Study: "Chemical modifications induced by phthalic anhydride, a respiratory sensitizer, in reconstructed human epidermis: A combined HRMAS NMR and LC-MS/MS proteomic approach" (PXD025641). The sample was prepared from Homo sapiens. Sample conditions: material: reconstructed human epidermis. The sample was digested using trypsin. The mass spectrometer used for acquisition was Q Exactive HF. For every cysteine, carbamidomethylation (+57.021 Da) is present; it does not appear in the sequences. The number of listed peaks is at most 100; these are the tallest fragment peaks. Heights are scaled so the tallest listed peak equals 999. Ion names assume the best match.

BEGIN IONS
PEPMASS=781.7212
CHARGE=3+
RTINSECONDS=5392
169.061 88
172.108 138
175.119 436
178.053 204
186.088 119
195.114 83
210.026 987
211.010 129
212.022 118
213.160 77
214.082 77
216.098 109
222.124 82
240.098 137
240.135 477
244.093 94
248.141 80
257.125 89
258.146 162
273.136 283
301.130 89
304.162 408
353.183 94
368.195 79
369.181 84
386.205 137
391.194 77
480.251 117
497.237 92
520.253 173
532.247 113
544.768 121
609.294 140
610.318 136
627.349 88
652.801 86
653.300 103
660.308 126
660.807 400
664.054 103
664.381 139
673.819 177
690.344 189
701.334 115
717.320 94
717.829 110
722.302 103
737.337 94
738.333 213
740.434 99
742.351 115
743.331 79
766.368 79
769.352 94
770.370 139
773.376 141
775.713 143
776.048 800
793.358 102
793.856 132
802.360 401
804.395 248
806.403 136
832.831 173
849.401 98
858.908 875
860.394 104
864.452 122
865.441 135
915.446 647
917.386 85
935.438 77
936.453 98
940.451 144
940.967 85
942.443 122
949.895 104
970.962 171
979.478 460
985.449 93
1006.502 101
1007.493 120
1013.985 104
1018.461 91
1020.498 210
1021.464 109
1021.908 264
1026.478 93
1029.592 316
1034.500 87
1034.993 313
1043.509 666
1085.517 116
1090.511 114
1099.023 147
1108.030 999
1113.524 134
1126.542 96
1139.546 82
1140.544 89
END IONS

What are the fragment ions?
175.119 is y1 | 304.162 is y2 | 480.251 is y7²⁺ | 544.768 is y8²⁺ | 609.294 is y9²⁺ | 673.819 is y10²⁺ | 738.333 is y11²⁺ | 802.360 is y12²⁺ | 858.908 is y13²⁺ | 915.446 is y14²⁺ | 979.478 is y15²⁺ | 1043.509 is y16²⁺ | 1108.030 is y17²⁺ | 258.146 is b2 | 386.205 is b3 | 627.349 is b5 | 740.434 is b6 | 1020.498 is b16²⁺ | 793.358 is y12-H2O²⁺ | 793.856 is y12-NH3²⁺ | 970.962 is y15-NH3²⁺ | 1034.500 is y16-H2O²⁺ | 1034.993 is y16-NH3²⁺ | 1099.023 is y17-H2O²⁺ | 240.135 is b2-H2O | 368.195 is b3-H2O | 369.181 is b3-NH3 | 497.237 is b4-NH3 | 610.318 is b5-NH3 | 775.713 is precursor-H2O³⁺ | 776.048 is precursor-NH3³⁺ | 257.125 is internal QQ

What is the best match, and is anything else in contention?
- KEQQLLQEEEEELQREER, 99%

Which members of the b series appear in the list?
b2, b3, b5, b6 and b16.